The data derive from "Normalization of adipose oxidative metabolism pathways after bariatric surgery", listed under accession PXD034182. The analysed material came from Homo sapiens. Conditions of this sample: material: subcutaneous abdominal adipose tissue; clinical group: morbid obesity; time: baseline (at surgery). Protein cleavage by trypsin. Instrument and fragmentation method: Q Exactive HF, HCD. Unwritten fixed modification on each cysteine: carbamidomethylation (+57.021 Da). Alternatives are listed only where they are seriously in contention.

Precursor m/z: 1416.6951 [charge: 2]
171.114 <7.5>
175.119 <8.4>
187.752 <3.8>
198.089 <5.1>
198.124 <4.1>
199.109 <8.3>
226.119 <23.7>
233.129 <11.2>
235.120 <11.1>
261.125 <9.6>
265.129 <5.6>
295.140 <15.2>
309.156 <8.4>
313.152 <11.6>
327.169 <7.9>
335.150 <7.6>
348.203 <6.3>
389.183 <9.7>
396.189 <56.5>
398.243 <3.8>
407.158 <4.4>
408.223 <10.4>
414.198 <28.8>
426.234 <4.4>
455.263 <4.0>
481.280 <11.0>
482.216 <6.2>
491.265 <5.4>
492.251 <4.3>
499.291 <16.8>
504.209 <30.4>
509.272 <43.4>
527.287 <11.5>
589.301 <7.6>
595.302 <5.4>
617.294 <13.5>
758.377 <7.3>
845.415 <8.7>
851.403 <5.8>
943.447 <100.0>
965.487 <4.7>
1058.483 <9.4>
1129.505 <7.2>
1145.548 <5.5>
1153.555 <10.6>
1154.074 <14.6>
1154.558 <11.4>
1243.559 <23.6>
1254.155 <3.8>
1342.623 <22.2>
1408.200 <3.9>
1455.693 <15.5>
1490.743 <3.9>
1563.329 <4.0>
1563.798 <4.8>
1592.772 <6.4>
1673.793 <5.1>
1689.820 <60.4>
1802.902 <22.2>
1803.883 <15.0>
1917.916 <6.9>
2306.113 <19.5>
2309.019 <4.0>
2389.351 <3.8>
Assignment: TPQSIPYQDLPHLVNADGQYLFCR 0.99
Calculated mass: 2831.3701 Da
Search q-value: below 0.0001
Protein: Monoglyceride lipase (MGLL, Q99685)
Order not fixed by the main ion series: T1-P2, P6-Q8, G18-Q19
Fragment matches:
943.447 y(7)+
1689.820 y(14)+
396.189 b(4)-H2O+
509.272 b(5)-H2O+
504.209 internal PYQD
414.198 b(4)+
226.119 internal PQ
1243.559 y(10)+
1802.902 y(15)+
1342.623 y(11)+
2306.113 y(19)+
499.291 a(5)+
1455.693 y(12)+
295.140 internal PQS-H2O
617.294 internal PYQDL
313.152 internal PQS
527.287 b(5)+
233.129 internal PY-CO
235.120 internal PH
1153.555 y(19)++
389.183 internal PYQ
261.125 internal PY
1058.483 y(8)+
845.415 y(14)++
175.119 y(1)+
309.156 b(3)-H2O+
199.109 b(2)+
327.169 b(3)+
335.150 y(2)+
171.114 a(2)+
758.377 y(5)+
1129.505 y(9)+
1917.916 y(16)+
1592.772 y(13)+
348.203 internal LPH
482.216 y(3)+
595.302 y(4)+
965.487 b(18)-NH3++
407.158 internal YQD
426.234 internal PQSI
198.124 internal PQ-CO
1490.743 b(13)+
1408.200 precursor-NH3++
398.243 internal LVNA